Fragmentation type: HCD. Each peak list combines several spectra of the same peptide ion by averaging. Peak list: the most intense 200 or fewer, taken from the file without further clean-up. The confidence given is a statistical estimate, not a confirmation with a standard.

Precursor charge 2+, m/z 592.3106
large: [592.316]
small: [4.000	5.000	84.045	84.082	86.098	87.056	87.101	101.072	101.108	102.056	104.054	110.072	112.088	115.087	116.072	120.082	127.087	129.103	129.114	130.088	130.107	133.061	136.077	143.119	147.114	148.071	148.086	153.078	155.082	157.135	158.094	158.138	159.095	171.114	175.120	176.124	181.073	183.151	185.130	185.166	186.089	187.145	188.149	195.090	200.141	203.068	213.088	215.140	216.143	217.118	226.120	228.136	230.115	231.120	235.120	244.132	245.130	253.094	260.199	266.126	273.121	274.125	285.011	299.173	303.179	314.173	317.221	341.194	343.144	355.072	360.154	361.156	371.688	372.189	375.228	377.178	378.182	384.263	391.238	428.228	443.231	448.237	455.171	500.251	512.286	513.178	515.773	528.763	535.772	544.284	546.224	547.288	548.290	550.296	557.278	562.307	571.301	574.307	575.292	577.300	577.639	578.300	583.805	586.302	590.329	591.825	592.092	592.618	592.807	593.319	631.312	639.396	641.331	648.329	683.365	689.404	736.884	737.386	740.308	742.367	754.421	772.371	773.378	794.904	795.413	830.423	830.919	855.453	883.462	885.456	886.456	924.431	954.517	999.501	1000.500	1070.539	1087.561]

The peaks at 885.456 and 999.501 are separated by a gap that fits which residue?
The spacing comes out at 114.045. That corresponds to asparagine (N), residue mass 114.043.

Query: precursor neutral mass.
In daltons, 1182.607, from (m/z − 1.00728) × 2.

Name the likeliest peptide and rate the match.
  LANIMEHDLK, probability 99%

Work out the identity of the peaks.
  592.316 precursor++
  86.098 L/I immonium
  129.103 y1-H2O+
  84.082 K-NH3 immonium
  157.135 a2+
  110.072 H immonium
  772.371 y6+
  147.114 y1+
  185.130 b2+
  299.173 b3+
  260.199 y2+
  130.088 y1-NH3+
  999.501 y8+
  87.056 N immonium
  583.805 precursor-NH3++
  885.456 y7+
  641.331 y5+
  512.286 y4+
  535.772 y9++
  87.101 L/I immonium isotope
  500.251 y8++
  773.378 y6+ isotope
  84.045 E-H2O immonium
  924.431 b8+
  513.178 internal-MEHD
  1070.539 y9+
  104.054 M immonium
  1000.500 y8+ isotope
  886.456 y7+ isotope
  102.056 E immonium
  375.228 y3+
  443.231 y7++
  130.107 y1-H2O+ isotope
  101.108 K immonium
  158.138 a2+ isotope

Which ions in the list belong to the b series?
b2, b3 and b8.

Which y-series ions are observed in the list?
y1, y2, y3, y4, y5, y6, y7, y8 and y9.

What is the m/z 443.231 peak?
The m/z 443.231 peak is y7++, meaning the last 7 residues (IMEHDLK), charge 2+.